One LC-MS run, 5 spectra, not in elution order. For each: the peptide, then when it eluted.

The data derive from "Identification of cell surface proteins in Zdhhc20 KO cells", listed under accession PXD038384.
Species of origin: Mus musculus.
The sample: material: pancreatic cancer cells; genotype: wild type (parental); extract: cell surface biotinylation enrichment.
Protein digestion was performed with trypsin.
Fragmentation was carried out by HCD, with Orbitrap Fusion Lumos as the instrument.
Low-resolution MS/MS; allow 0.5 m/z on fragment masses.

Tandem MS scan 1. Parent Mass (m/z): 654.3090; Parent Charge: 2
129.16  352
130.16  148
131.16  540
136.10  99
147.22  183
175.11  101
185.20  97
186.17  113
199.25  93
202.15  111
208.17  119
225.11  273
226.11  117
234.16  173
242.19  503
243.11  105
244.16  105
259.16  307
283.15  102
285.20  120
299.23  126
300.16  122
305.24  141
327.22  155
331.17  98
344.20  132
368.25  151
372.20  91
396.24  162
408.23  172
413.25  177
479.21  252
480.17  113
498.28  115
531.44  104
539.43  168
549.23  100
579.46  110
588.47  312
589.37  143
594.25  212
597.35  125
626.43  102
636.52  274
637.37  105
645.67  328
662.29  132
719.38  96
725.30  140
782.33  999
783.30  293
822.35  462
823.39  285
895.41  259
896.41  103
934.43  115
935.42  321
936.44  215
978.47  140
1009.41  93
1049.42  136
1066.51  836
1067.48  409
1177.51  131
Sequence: LQGNIGMDACASK (confidence 0.99)
Fragment annotation: 147.22 -> y1 | 234.16 -> y2 | 305.24 -> y3 | 408.23 -> y4 | 479.21 -> y5 | 594.25 -> y6 | 725.30 -> y7 | 782.33 -> y8 | 895.41 -> y9 | 1009.41 -> y10 | 1066.51 -> y11 | 242.19 -> b2 | 299.23 -> b3 | 413.25 -> b4 | 129.16 -> y1-H2O | 1049.42 -> y11-NH3 | 1177.51 -> y12-NH3 | 225.11 -> b2-NH3 | 396.24 -> b4-NH3 | 498.28 -> a5 | 645.67 -> parent-H2O++ | 783.30 -> y8 iso1 | 896.41 -> y9 iso1 | 1067.48 -> y11 iso1
Elution time: 18.9 minutes

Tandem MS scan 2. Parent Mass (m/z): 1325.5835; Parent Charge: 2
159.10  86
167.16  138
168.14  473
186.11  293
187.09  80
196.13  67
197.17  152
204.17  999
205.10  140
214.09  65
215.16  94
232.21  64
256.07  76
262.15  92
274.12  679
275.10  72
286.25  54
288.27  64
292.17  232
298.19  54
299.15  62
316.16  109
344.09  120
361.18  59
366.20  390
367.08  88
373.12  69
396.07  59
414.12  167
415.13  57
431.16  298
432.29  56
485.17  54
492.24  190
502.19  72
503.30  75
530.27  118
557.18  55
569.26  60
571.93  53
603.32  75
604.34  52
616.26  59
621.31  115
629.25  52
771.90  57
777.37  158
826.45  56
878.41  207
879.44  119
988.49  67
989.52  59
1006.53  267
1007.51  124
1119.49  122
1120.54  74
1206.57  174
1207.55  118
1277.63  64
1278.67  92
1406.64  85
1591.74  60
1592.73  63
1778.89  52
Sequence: WEDVVEDGEGQEASLGATGVETEDK (confidence 0.99)
Fragment annotation: 262.15 -> y2 | 492.24 -> y4 | 621.31 -> y5 | 777.37 -> y7 | 878.41 -> y8 | 1006.53 -> y10 | 1119.49 -> y11 | 1206.57 -> y12 | 1277.63 -> y13 | 1406.64 -> y14 | 1591.74 -> y16 | 316.16 -> b2 | 431.16 -> b3 | 530.27 -> b4 | 629.25 -> b5 | 373.12 -> y3-H2O | 603.32 -> y5-H2O | 988.49 -> y10-H2O | 298.19 -> b2-H2O | 299.15 -> b2-NH3 | 414.12 -> b3-NH3 | 288.27 -> a2 | 502.19 -> a4 | 415.13 -> b3-NH3 iso1 | 432.29 -> b3 iso1 | 879.44 -> y8 iso1 | 1007.51 -> y10 iso1 | 1120.54 -> y11 iso1 | 1207.55 -> y12 iso1 | 1592.73 -> y16 iso1
Elution time: 28.8 minutes

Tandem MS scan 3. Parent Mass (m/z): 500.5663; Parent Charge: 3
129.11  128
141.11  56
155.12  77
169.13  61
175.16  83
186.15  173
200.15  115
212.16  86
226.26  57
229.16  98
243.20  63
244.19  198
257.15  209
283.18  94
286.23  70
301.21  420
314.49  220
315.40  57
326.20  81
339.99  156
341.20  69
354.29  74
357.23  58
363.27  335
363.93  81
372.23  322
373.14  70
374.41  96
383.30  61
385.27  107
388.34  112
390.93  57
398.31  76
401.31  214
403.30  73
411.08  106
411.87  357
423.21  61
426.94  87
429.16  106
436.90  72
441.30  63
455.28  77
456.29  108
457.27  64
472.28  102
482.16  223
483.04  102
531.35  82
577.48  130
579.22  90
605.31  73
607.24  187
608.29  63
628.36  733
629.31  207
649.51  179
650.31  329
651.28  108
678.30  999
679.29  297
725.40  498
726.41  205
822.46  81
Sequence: SRECMAPPPQNGGR (confidence 0.99)
Fragment annotation: 175.16 -> y1 | 403.30 -> y4 | 531.35 -> y5 | 628.36 -> y6 | 725.40 -> y7 | 363.27 -> y7++ | 822.46 -> y8 | 411.87 -> y8++ | 244.19 -> b2 | 607.24 -> b5 | 678.30 -> b6 | 388.34 -> b7++ | 436.90 -> b8++ | 579.22 -> a5 | 650.31 -> a6 | 608.29 -> b5 iso1 | 629.31 -> y6 iso1 | 679.29 -> b6 iso1 | 726.41 -> y7 iso1
Elution time: 9.8 minutes

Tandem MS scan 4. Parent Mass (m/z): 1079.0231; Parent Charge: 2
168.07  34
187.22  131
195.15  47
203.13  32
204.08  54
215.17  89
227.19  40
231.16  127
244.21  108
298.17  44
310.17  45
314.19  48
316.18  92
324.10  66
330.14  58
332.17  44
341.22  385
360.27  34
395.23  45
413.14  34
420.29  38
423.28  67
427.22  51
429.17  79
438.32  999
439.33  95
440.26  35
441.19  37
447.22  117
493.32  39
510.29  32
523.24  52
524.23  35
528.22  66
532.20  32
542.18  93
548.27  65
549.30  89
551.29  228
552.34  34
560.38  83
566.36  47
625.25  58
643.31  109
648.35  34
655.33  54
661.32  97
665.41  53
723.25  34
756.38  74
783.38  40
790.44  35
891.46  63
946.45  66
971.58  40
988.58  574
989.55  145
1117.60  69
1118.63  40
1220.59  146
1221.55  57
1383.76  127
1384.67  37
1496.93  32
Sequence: TLTETDLYCEPPEVQPPPK (confidence 0.99)
Fragment annotation: 244.21 -> y2 | 341.22 -> y3 | 438.32 -> y4 | 566.36 -> y5 | 665.41 -> y6 | 891.46 -> y8 | 988.58 -> y9 | 1117.60 -> y10 | 1220.59 -> y11 | 1383.76 -> y12 | 215.17 -> b2 | 316.18 -> b3 | 661.32 -> b6 | 227.19 -> y2-NH3 | 420.29 -> y4-H2O | 548.27 -> y5-H2O | 549.30 -> y5-NH3 | 648.35 -> y6-NH3 | 971.58 -> y9-NH3 | 298.17 -> b3-H2O | 427.22 -> b4-H2O | 528.22 -> b5-H2O | 643.31 -> b6-H2O | 756.38 -> b7-H2O | 187.22 -> a2 | 439.33 -> y4 iso1 | 989.55 -> y9 iso1 | 1118.63 -> y10 iso1 | 1221.55 -> y11 iso1 | 1384.67 -> y12 iso1
Elution time: 29.1 minutes

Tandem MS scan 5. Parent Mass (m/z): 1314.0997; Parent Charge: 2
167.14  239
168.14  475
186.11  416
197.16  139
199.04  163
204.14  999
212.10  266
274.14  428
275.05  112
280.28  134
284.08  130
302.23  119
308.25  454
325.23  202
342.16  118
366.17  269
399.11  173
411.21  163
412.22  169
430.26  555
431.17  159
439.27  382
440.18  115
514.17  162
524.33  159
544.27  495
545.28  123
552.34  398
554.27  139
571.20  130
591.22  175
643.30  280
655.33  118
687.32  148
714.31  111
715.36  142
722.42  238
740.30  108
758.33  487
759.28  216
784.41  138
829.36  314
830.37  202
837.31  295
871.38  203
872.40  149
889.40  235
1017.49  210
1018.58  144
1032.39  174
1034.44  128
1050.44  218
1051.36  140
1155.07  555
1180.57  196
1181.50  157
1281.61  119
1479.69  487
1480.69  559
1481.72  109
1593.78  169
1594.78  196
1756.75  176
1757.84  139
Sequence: DTCPPLMLYNPTTYQMDVNPEGK (confidence 0.99)
Fragment annotation: 204.14 -> y2 | 430.26 -> y4 | 544.27 -> y5 | 643.30 -> y6 | 889.40 -> y8 | 1017.49 -> y9 | 1180.57 -> y10 | 1281.61 -> y11 | 1479.69 -> y13 | 1593.78 -> y14 | 1756.75 -> y15 | 514.17 -> b5 | 871.38 -> b8 | 1034.44 -> b9 | 186.11 -> y2-H2O | 412.22 -> y4-H2O | 199.04 -> b2-H2O | 302.23 -> b3-H2O | 399.11 -> b4-H2O | 740.30 -> b7-H2O or y13++ | 758.33 -> y7 or b7 | 431.17 -> y4 iso1 | 545.28 -> y5 iso1 | 1018.58 -> y9 iso1 | 1181.50 -> y10 iso1 | 1480.69 -> y13 iso1 | 1594.78 -> y14 iso1 | 1757.84 -> y15 iso1
Elution time: 41.1 minutes